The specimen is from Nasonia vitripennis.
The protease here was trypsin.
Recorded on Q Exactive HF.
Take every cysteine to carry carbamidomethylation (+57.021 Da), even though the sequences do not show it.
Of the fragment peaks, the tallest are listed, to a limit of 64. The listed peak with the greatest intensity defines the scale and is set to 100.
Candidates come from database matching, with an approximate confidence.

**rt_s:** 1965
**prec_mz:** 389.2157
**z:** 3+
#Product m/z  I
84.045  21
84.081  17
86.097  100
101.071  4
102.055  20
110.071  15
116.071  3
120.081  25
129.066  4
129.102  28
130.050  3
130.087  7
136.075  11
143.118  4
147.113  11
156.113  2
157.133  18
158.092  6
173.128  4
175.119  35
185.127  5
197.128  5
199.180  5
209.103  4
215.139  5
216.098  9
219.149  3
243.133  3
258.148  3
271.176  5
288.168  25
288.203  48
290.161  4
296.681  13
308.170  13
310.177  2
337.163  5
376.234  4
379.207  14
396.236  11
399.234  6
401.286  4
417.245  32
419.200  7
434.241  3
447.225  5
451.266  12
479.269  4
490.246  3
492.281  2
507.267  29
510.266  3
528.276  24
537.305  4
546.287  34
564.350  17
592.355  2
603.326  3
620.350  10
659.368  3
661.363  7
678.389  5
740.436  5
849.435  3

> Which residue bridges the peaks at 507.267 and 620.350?
The spacing of 113.083 matches leucine or isoleucine (L/I), whose residue mass is 113.084.

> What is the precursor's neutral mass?
Result 1164.625 Da; calc: (m/z − 1.00728) × 3.

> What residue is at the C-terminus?
R, arginine.

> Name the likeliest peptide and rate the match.
- GLHAQIEEIR (prob. 99%)

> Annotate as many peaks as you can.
{"y1+": 175.119, "y2+": 288.203, "y3+": 417.245, "y4+": 546.287, "y5+": 659.368, "b3+": 308.170, "b4+": 379.207, "b5+": 507.267, "b6+": 620.350, "y1-NH3+": 158.092, "y2-NH3+": 271.176, "y3-H2O+": 399.234, "y4-H2O+": 528.276, "b3-H2O+": 290.161, "b6-NH3+": 603.326, "a2+": 143.118, "a5+": 479.269, "a6+": 592.355, "int(HA)": 209.103, "int(IE-CO)": 215.139, "int(IE)": 243.133, "int(HAQ)": 337.163, "immonium E-H2O": 84.045, "immonium L/I": 86.097, "immonium Q": 101.071, "immonium E": 102.055, "immonium H": 110.071}

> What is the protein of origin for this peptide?
26S proteasome non-ATPase regulatory subunit 7 (100114199, A0A7M7H5H6), residues 203 to 212.